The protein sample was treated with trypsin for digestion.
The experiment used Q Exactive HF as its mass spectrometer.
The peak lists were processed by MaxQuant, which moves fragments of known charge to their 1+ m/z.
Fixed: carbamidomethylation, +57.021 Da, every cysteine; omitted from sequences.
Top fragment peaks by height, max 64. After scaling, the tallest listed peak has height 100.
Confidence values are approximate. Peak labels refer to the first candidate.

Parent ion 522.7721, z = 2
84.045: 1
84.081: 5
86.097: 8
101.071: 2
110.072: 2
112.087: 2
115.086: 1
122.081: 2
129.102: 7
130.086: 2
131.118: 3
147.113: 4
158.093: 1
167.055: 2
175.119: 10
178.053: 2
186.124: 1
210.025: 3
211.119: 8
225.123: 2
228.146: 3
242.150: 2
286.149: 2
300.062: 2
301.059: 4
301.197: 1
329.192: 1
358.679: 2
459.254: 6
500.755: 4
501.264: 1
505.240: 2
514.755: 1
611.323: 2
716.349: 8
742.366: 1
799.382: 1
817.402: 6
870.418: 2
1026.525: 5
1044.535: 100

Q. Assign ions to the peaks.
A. 84.045 imm. Q-17, 101.071 imm. Q, 112.087 imm. R-17, 158.093 y1-17, 175.119 y1, 211.119 b2-17, 228.146 b2, 286.149 y2-17, 301.197 a3, 329.192 b3, 358.679 y6^2, 611.323 b6, 716.349 y6, 742.366 b7, 799.382 y7-18, 817.402 y7, 870.418 b8, 1044.535 precursor

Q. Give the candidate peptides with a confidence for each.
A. ARTPGQMQR
P(correct): 0.99
Not ruled out: none found

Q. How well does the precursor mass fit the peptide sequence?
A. Since the calculated m/z is 522.7720, the error works out to +0.2 ppm.